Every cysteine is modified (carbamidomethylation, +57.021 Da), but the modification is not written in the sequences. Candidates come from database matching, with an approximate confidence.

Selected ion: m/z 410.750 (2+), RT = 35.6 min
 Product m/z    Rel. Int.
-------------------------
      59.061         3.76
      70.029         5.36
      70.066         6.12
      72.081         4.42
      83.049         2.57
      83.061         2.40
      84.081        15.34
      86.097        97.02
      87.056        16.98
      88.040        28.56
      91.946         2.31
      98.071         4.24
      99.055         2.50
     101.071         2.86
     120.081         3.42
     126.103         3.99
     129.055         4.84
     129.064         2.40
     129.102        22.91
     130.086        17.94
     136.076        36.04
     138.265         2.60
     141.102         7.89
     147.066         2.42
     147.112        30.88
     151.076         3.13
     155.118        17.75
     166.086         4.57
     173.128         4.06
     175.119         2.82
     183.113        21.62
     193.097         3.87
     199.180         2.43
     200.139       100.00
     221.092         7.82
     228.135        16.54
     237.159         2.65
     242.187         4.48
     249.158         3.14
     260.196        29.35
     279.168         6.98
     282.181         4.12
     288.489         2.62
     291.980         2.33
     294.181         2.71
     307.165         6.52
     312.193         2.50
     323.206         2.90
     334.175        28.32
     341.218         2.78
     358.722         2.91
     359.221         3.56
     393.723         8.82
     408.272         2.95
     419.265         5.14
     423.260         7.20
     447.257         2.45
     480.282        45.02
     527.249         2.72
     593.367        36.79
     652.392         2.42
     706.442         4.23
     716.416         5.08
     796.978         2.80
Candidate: NLLGYLK (0.99)
Explained intensity: 71%
Cleavages seen: 6 of 6
Species: Pseudoramibacter alactolyticus
Order taken from the database: none
Fragment matches: a2+ (200.139), imm. L/I (86.097), y4+ (480.282), y5+ (593.367), imm. Y (136.076), y1+ (147.112), y2+ (260.196), int(LGY) (334.175), y1-H2O+ (129.102), y1-NH3+ (130.086), a1+ (87.056), b2+ (228.135), imm. K-NH3 (84.081), int(GY) (221.092), y3+ (423.260), y2-H2O+ (242.187), y6+ (706.442), int(GY-CO) (193.097), b3-H2O+ (323.206), b3+ (341.218), int(LLGY) (447.257)

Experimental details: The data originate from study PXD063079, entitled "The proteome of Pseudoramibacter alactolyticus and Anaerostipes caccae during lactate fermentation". Organisms in this study: Anaerostipes caccae and Pseudoramibacter alactolyticus. The peptides result from digestion with trypsin. Which instrument and fragmentation? Q Exactive and HCD.